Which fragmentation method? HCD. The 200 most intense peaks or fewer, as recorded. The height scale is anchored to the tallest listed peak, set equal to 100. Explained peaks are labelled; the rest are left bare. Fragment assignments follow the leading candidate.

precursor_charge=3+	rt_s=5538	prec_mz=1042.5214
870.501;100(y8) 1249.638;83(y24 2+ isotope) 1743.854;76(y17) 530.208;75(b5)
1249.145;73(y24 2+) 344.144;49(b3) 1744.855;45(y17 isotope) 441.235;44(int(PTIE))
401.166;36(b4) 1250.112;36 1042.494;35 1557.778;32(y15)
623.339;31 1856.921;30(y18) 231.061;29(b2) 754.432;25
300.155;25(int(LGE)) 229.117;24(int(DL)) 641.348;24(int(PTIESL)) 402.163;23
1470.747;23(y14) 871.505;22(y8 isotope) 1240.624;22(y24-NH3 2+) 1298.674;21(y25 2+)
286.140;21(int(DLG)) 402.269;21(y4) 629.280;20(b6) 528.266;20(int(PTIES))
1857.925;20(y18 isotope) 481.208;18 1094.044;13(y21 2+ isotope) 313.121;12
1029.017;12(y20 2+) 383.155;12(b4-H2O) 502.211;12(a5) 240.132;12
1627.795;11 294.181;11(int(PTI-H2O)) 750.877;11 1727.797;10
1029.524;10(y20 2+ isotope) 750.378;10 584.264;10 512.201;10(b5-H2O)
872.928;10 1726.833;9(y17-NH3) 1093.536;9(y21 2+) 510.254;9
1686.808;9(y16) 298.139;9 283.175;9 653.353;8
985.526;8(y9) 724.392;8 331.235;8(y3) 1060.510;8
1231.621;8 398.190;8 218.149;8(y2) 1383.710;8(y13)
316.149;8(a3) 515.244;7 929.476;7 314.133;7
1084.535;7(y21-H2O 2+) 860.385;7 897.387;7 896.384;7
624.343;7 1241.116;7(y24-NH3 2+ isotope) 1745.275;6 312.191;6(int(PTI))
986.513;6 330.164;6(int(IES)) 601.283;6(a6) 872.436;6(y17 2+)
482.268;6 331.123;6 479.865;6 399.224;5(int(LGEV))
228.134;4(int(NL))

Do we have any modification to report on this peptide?
No reportable modification.

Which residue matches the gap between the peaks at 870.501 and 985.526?
gap=115.025; residue=aspartate (D); residue mass=115.027

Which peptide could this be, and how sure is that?
DDLGEVPTIESLIGESSGNLNDPNKEALAK
ID confidence: very strong
Not ruled out: -

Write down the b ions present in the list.
b2, b3, b4, b5 and b6.

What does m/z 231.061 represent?
The m/z 231.061 peak is b2, meaning the first 2 residues (DD), charge 1+.

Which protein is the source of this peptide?
Ras GTPase-activating-like protein IQGAP1 (IQGAP1, P46940), residues 1329 to 1358.

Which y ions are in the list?
y2, y3, y4, y8, y9, y13, y14, y15, y16, y17, y18, y20, y21, y24 and y25.